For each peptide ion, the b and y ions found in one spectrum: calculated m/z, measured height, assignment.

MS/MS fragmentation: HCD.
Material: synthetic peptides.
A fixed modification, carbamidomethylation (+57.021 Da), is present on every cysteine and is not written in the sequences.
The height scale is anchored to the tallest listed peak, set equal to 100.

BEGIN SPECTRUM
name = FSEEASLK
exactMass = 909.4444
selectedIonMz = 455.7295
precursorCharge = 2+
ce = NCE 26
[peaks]
147.113 = 9 y1
235.108 = 30 b2
260.197 = 10 y2
347.229 = 13 y3
364.150 = 2 b3
382.195 = 3 y7++
418.266 = 17 y4
493.193 = 2 b4
547.309 = 23 y5
564.230 = 1 b5
676.351 = 74 y6
763.383 = 100 y7
END SPECTRUM

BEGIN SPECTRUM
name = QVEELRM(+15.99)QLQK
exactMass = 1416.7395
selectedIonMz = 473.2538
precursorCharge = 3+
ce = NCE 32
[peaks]
138.089 = 9 y2++
147.113 = 100 y1
228.134 = 10 b2
275.171 = 14 y2
357.177 = 5 b3
388.255 = 5 y3
410.229 = 18 y6++
451.724 = 7 b7++
466.771 = 42 y7++
531.292 = 61 y8++
595.814 = 88 y9++
636.324 = 9 b10++
645.348 = 10 y10++
663.349 = 6 y5
END SPECTRUM

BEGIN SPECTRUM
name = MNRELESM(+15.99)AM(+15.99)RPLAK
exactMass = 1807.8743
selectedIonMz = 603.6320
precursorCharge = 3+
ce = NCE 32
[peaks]
147.113 = 87 y1
218.150 = 42 y2
387.184 = 8 b6++
401.734 = 12 y7++
402.192 = 8 b3
428.287 = 21 y4
430.700 = 14 b7++
475.252 = 9 y8++
504.218 = 18 b8++
518.768 = 25 y9++
531.234 = 17 b4
583.289 = 100 y10++
584.388 = 11 y5
644.318 = 40 b5
691.305 = 12 b11++
704.352 = 6 y12++
731.423 = 14 y6
773.361 = 71 b6
796.373 = 45 b13++
802.460 = 24 y7
831.892 = 54 b14++
860.393 = 27 b7
1007.428 = 8 b8
END SPECTRUM

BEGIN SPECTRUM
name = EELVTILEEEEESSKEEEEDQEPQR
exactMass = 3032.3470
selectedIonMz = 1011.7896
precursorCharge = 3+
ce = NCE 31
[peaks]
175.119 = 10 y1
259.092 = 100 b2
303.178 = 2 y2
372.177 = 62 b3
400.230 = 63 y3
471.245 = 8 b4
529.273 = 12 y4
572.293 = 5 b5
657.331 = 42 y5
685.377 = 3 b6
708.815 = 4 y11++
752.332 = 3 y12++
772.358 = 18 y6
795.848 = 7 y13++
798.461 = 2 b7
860.369 = 5 y14++
901.401 = 16 y7
924.890 = 7 y15++
989.411 = 13 y16++
1030.444 = 21 y8
1053.933 = 20 y17++
1118.454 = 34 y18++
1159.486 = 23 y9
1174.996 = 61 y19++
1231.538 = 22 y20++
1282.062 = 58 y21++
1288.529 = 30 y10
1331.596 = 15 y22++
1388.138 = 7 y23++
1416.624 = 14 y11
1503.656 = 13 y12
1590.688 = 16 y13
1719.730 = 6 y14
1848.773 = 3 y15
END SPECTRUM

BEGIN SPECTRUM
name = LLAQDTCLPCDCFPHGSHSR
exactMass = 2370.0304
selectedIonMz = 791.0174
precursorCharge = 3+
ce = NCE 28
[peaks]
175.119 = 5 y1
227.175 = 38 b2
298.213 = 10 b3
340.665 = 2 y6++
389.191 = 3 y7++
426.271 = 3 b4
541.298 = 2 b5
542.741 = 2 y9++
543.263 = 11 y5
728.796 = 100 y12++
777.375 = 23 y7
785.338 = 31 y13++
865.353 = 17 y14++
915.877 = 30 y15++
973.391 = 48 y16++
1037.420 = 13 y17++
1072.938 = 34 y18++
1084.474 = 6 y9
1456.584 = 12 y12
END SPECTRUM

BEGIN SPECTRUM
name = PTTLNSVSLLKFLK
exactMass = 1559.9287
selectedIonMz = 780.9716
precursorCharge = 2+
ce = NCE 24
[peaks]
147.113 = 33 y1
199.108 = 15 b2
260.197 = 28 y2
300.155 = 16 b3
407.265 = 53 y3
413.239 = 30 b4
527.282 = 27 b5
535.360 = 40 y4
614.314 = 15 b6
648.444 = 11 y5
651.377 = 34 b12++
681.921 = 100 y12++
707.919 = 36 b13++
713.383 = 15 b7
732.445 = 60 y13++
761.528 = 12 y6
848.560 = 69 y7
947.629 = 38 y8
1026.583 = 28 b10
1034.661 = 59 y9
1148.704 = 90 y10
1154.678 = 28 b11
1301.746 = 28 b12
1362.836 = 15 y12
END SPECTRUM

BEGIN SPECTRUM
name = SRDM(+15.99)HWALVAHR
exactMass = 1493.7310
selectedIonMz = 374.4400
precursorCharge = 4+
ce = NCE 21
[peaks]
156.593 = 18 y2++
175.119 = 23 y1
192.111 = 8 y3++
241.645 = 16 y4++
312.178 = 56 y2
322.134 = 6 b5++
333.706 = 4 y6++
359.167 = 48 b3
379.531 = 32 y9+++
383.215 = 100 y3
415.174 = 24 b6++
426.746 = 6 y7++
450.693 = 95 b7++
482.283 = 35 y4
507.235 = 95 b8++
556.769 = 16 b9++
595.367 = 8 y5
643.262 = 18 b5
END SPECTRUM

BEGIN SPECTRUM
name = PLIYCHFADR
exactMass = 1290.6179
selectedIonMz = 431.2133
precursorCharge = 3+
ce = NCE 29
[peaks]
175.119 = 28 y1
181.095 = 6 y3++
211.144 = 40 b2
290.146 = 3 y2
323.159 = 21 y5++
324.228 = 6 b3
361.183 = 27 y3
392.694 = 8 b6++
403.174 = 40 y6++
484.706 = 97 y7++
508.251 = 59 y4
541.248 = 100 y8++
597.790 = 66 y9++
645.310 = 41 y5
784.381 = 3 b6
805.341 = 40 y6
968.404 = 36 y7
END SPECTRUM